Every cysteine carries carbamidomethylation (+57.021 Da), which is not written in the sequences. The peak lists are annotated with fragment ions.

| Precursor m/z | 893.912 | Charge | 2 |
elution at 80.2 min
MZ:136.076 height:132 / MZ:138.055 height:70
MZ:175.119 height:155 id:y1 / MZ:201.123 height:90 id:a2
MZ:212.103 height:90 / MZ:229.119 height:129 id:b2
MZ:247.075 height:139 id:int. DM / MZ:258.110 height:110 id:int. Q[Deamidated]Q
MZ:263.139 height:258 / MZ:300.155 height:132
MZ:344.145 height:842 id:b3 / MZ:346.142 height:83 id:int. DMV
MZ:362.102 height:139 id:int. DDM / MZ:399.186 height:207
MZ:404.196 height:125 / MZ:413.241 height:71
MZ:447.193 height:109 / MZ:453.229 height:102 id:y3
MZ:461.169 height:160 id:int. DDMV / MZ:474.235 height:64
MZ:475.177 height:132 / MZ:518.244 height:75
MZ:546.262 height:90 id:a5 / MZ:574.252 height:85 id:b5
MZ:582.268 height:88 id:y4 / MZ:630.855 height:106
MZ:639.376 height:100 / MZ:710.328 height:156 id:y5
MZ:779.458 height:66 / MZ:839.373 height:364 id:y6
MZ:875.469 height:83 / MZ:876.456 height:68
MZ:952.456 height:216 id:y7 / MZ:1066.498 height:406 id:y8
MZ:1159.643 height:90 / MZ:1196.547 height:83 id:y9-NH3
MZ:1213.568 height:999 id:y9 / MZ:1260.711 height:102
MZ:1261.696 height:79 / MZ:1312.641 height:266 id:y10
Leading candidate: LDDMVFNIQ[Deamidated]QEFMR (0.98)
Molecular formula: C78H119N19O25S2
Explained intensity: 69%
Organism: Psylliodes chrysocephalus
Measured neutral mass: 1785.809 Da

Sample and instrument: The sample derives from Psylliodes chrysocephalus. The sample: material: whole body, adult females (pool of 4). Proteins were proteolysed with trypsin. Data were collected with HCD fragmentation on Q Exactive.